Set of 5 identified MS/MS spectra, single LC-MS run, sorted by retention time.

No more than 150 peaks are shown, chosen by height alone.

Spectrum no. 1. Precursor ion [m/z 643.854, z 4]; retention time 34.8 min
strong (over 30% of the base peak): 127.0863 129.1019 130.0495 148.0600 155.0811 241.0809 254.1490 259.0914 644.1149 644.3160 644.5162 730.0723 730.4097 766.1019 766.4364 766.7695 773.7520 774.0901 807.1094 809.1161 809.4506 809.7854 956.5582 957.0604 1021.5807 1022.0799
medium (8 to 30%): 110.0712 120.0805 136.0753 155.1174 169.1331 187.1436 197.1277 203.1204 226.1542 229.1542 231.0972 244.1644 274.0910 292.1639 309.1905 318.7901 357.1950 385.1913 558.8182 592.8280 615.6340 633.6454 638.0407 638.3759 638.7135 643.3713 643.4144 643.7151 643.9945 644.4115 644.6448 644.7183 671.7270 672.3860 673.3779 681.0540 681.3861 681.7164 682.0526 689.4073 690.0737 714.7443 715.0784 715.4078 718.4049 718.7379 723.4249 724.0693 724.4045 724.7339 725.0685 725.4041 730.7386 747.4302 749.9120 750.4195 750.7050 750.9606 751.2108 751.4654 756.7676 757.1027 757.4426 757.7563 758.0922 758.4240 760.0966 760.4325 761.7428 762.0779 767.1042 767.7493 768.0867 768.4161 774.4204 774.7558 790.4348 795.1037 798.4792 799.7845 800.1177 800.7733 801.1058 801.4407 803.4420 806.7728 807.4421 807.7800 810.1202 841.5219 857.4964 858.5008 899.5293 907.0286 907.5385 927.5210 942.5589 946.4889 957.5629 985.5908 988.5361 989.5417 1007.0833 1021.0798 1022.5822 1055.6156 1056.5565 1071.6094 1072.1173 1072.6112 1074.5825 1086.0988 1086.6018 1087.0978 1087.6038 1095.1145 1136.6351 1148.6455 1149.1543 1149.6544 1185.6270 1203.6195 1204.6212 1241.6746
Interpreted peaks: 148.06 is y1 | 946.49 is y8 | 1074.58 is y9 | 1203.62 is y10 | 730.07 is y18+++ | 773.75 is y19+++ | 806.77 is y20+++ | 155.08 is b2 | 254.15 is b3 | 385.19 is b4 | 1241.67 is b11 | 749.91 is b13++ | 927.52 is b16++ | 689.41 is b18+++ | 1148.65 is b20++ | 766.10 is b20+++ | 809.12 is b21+++ | 130.05 is y1-H2O | 259.09 is y2-H2O | 1056.56 is y9-H2O | 127.09 is a2 | 226.15 is a3 | 357.20 is a4 | 169.13 is internal-PV-CO | 197.13 is internal-PV | 231.10 is internal-TE | 292.16 is internal-YK | 136.08 is imm Y | 730.41 is y18+++ isotope | 730.74 is y18+++ 2nd isotope | 750.42 is b13++ isotope | 766.44 is b20+++ isotope | 766.77 is b20+++ 2nd isotope | 767.10 is b20+++ 3rd isotope | 774.09 is y19+++ isotope | 774.42 is y19+++ 2nd isotope | 774.76 is y19+++ 3rd isotope | 807.11 is y20+++ isotope | 807.44 is y20+++ 2nd isotope | 807.78 is y20+++ 3rd isotope | 809.45 is b21+++ isotope | 809.79 is b21+++ 2nd isotope | 810.12 is b21+++ 3rd isotope | 1149.15 is b20++ isotope | 1149.65 is b20++ 2nd isotope | 1204.62 is y10 isotope
Top hit: GPVMPVRNVYKKEKARVITEEE
Conf.: almost certain
Modifications: none
Calculated monoisotopic mass: 2571.3843 Da
Intensity explained: 42%
Source protein: Large ribosomal subunit protein eL13 (RPL13, P26373)
Residues the ladder does not order: G1-P2, P5-K11, A15-R16, V17-I18, T19-E20

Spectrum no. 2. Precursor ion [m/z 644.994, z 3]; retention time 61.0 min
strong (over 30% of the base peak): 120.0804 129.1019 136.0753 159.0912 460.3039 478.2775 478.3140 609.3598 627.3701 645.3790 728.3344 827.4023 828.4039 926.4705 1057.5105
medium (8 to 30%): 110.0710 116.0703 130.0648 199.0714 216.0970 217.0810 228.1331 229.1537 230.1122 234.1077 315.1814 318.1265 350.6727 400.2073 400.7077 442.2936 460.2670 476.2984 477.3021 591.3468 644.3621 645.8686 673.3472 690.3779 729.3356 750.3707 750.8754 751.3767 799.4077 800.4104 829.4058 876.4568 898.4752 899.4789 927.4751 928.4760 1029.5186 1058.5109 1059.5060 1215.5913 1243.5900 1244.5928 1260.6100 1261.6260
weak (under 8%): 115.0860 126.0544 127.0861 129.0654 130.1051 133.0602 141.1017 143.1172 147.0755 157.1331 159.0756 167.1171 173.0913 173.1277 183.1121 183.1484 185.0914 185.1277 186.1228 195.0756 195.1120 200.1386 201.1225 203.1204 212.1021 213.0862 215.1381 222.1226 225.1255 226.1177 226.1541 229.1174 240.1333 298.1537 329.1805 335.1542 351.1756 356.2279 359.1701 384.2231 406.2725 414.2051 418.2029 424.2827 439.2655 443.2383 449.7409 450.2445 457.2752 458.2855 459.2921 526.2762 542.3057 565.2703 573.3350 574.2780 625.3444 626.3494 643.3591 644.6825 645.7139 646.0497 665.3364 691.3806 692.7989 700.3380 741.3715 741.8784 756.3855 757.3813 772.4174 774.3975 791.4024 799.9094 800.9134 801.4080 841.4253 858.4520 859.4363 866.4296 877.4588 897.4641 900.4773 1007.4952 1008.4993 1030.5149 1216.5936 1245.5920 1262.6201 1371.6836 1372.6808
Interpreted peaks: 234.11 is y2 | 335.15 is y3 | 690.38 is y6 | 876.46 is y7 | 1007.50 is y8 | 418.20 is b4 | 565.27 is b5 | 728.33 is b6 | 827.40 is b7 | 414.21 is b7++ | 926.47 is b8 | 1057.51 is b9 | 1243.59 is b10 | 1371.68 is b11 | 750.37 is b12++ | 216.10 is y2-H2O | 217.08 is y2-NH3 | 318.13 is y3-NH3 | 673.35 is y6-NH3 | 858.45 is y7-H2O | 859.44 is y7-NH3 | 741.37 is b12-H2O++ | 791.40 is b13-NH3++ | 841.43 is b14-H2O++ | 147.08 is a2 | 700.34 is a6 | 799.41 is a7 | 898.48 is a8 | 1029.52 is a9 | 1215.59 is a10 | 329.18 is internal-QVT | 356.23 is internal-KQV | 443.24 is internal-WKQ | 457.28 is internal-KQVT | 542.31 is internal-WKQV | 574.28 is internal-MWKQ | 120.08 is imm F | 136.08 is imm Y | 159.09 is imm W | 691.38 is y6 isotope | 729.34 is b6 isotope | 741.88 is b12-H2O++ isotope | 750.88 is b12++ isotope | 751.38 is b12++ 2nd isotope | 800.41 is a7 isotope | 801.41 is a7 2nd isotope | 828.40 is b7 isotope | 829.41 is b7 2nd isotope | 877.46 is y7 isotope | 899.48 is a8 isotope | 900.48 is a8 2nd isotope | 927.48 is b8 isotope | 928.48 is b8 2nd isotope | 1008.50 is y8 isotope | 1030.51 is a9 isotope | 1058.51 is b9 isotope | 1059.51 is b9 2nd isotope | 1216.59 is a10 isotope | 1244.59 is b10 isotope | 1245.59 is b10 2nd isotope | 1372.68 is b11 isotope
Top hit: SSSRFYVVMWKQVTQS
Conf.: almost certain
Modifications: none
Calculated monoisotopic mass: 1931.9564 Da
Intensity explained: 46%
Source protein: Thrombospondin-1 (THBS1, P07996)
Residues the ladder does not order: S1-R4, Q15-S16

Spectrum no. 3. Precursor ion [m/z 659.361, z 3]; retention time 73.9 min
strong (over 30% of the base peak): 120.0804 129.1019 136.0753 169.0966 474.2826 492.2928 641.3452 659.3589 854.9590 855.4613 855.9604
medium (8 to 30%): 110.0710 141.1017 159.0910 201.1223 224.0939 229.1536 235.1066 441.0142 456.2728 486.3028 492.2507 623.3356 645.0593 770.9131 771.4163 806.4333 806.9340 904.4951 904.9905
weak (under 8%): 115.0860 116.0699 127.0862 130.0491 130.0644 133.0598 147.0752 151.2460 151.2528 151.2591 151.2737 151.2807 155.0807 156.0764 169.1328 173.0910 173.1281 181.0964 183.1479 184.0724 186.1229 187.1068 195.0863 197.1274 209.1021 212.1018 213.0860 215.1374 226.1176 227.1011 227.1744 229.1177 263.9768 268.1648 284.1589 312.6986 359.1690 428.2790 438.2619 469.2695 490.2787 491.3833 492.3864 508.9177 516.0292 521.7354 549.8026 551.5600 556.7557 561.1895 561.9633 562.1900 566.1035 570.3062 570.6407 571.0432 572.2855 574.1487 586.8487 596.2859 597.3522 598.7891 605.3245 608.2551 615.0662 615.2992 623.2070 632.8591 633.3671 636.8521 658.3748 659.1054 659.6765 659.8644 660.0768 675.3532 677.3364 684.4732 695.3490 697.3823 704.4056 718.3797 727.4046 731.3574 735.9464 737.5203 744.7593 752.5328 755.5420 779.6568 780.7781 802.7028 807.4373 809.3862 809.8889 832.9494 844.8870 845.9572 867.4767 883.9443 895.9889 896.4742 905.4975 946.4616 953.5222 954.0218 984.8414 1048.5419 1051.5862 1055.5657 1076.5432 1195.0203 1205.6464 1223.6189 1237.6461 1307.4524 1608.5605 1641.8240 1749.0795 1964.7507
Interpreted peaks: 486.30 is y4 | 633.37 is y5 | 704.41 is y6 | 1051.59 is y9 | 632.86 is y11++ | 697.38 is y12++ | 770.91 is y13++ | 806.43 is y14++ | 854.96 is y15++ | 570.31 is y15+++ | 904.50 is y16++ | 169.10 is b2 | 268.16 is b3 | 186.12 is y3-H2O++ | 469.27 is y4-NH3 | 845.96 is y15-H2O++ | 895.99 is y16-NH3++ | 141.10 is a2 | 659.36 is precursor+++ | 120.08 is imm F | 570.64 is y15+++ isotope | 771.42 is y13++ isotope | 806.93 is y14++ isotope | 807.44 is y14++ 2nd isotope | 855.46 is y15++ isotope | 855.96 is y15++ 2nd isotope | 904.99 is y16++ isotope | 905.50 is y16++ 2nd isotope
Top hit: APVPAFEGRSFLAFPTLR
Conf.: almost certain
Modifications: none
Calculated monoisotopic mass: 1975.0680 Da
Intensity explained: 41%
Source protein: Agrin (AGRN, O00468)
Residues the ladder does not order: A1-P2, G8-R9, S10-L12, P15-R18

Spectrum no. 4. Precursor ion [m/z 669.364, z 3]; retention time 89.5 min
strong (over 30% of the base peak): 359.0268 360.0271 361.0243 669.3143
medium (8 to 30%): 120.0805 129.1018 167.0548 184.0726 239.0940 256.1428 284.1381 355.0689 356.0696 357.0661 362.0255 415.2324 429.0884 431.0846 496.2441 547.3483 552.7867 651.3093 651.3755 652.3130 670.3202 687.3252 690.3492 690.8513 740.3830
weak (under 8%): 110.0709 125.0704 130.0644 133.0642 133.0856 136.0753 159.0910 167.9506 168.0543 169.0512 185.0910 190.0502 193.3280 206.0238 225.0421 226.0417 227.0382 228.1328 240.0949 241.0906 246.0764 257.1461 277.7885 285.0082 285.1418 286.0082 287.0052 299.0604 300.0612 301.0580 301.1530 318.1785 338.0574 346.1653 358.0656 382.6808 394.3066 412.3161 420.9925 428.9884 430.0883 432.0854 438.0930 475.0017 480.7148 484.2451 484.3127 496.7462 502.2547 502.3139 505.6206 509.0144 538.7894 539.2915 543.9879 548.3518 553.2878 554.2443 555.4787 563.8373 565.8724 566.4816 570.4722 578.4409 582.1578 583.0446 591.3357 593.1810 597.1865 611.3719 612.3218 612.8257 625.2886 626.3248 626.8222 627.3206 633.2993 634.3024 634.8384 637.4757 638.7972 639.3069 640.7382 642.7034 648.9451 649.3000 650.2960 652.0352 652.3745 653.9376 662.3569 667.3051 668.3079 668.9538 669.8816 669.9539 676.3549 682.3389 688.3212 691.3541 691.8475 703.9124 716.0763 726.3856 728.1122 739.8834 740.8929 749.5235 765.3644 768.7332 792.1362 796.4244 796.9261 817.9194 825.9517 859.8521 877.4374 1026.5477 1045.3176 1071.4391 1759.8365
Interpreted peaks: 318.18 is y2 | 415.23 is y3 | 382.68 is b6++ | 877.44 is b7 | 496.24 is b8++ | 552.79 is b9++ | 626.32 is b10++ | 690.35 is b11++ | 739.88 is b12++ | 796.42 is b13++ | 110.07 is imm H | 120.08 is imm F | 159.09 is imm W | 496.75 is b8++ isotope | 553.29 is b9++ isotope | 626.82 is b10++ isotope | 627.32 is b10++ 2nd isotope | 690.85 is b11++ isotope | 691.35 is b11++ 2nd isotope | 796.93 is b13++ isotope
Top hit: HARDFHINLFQVLPWL
Conf.: almost certain
Modifications: none
Calculated monoisotopic mass: 2005.0686 Da
Intensity explained: 16%
Source protein: Complement factor B (CFB, P00751)
Residues the ladder does not order: H1-H6, W15-L16

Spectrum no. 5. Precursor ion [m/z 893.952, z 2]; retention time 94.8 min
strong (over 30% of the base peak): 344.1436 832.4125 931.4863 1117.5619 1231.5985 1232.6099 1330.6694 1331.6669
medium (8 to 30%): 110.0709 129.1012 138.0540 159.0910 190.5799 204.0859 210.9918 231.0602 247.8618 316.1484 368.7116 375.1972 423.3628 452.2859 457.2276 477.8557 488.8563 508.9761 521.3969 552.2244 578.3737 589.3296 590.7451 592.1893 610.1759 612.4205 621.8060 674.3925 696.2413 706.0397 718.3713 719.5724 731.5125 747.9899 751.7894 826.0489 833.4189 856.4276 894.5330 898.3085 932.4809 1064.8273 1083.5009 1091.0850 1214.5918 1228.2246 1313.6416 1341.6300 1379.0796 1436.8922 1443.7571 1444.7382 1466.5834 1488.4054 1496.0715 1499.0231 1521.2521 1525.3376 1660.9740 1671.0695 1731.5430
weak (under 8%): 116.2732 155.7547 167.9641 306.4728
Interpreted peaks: 375.20 is y3 | 589.33 is y5 | 718.37 is y6 | 832.41 is y7 | 931.49 is y8 | 1117.56 is y9 | 1231.60 is y10 | 1330.67 is y11 | 1443.76 is y12 | 231.06 is b2 | 344.14 is b3 | 457.23 is b4 | 1313.64 is y11-NH3 | 316.15 is a3 | 159.09 is imm W | 833.42 is y7 isotope | 1232.61 is y10 isotope | 1331.67 is y11 isotope
Top hit: DDIIVNWVNETLREA
Conf.: almost certain
Modifications: none
Calculated monoisotopic mass: 1785.8897 Da
Intensity explained: 54%
Source protein: Plastin-2 (LCP1, P13796)
Residues the ladder does not order: T11-L12, R13-A15

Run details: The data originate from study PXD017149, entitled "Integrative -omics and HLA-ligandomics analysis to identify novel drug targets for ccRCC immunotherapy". This one is from Homo sapiens. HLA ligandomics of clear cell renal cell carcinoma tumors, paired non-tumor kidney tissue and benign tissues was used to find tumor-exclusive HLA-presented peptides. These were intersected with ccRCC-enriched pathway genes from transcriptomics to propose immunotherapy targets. Conditions of this sample: material: tumor tissue; clinical group: clear cell renal cell carcinoma; extract: HLA class II peptides (Tü39 and L243 immunoprecipitation). A protease was not used on the sample before the peptides were measured. Fragmentation was carried out by HCD, with LTQ Orbitrap as the instrument.